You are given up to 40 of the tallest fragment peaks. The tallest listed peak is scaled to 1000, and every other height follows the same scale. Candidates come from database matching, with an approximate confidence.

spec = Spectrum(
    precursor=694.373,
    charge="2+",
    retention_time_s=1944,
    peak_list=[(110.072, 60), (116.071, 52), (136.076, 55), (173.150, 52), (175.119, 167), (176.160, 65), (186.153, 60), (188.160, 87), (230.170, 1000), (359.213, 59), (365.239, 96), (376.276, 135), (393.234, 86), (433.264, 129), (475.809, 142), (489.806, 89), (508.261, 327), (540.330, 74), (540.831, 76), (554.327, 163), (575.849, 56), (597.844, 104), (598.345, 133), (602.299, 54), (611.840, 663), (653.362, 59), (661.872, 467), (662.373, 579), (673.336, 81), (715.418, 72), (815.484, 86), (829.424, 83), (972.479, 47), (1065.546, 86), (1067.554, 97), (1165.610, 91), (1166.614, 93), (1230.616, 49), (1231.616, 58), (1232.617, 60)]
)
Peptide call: (tmt)-ENEAVGE(me)LQR, probability 0.40; or something unlisted, probability 0.60
Observed mass: 1386.731 Da
Fragment matches: intact tag (230.170) | y1 (175.119) | b8-H2O (1067.554) | b6 (829.424) | b4 (673.336) | b1 (359.213) | b3 (602.299) | b7 (972.479)

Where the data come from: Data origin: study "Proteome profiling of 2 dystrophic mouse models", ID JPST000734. Sample organism: Mus musculus. Sample details: strain: C57BL/6 background; material: tibialis anterior muscle; health: mixed: healthy and Duchenne muscular dystrophy models; time: 16 weeks of age; multiplexed genotypes: wild type, mdx, mdx52 (3 mice each); fraction: IEF fraction 46. For digestion, trypsin was used. Mass spectrometer Q Exactive, fragmentation HCD.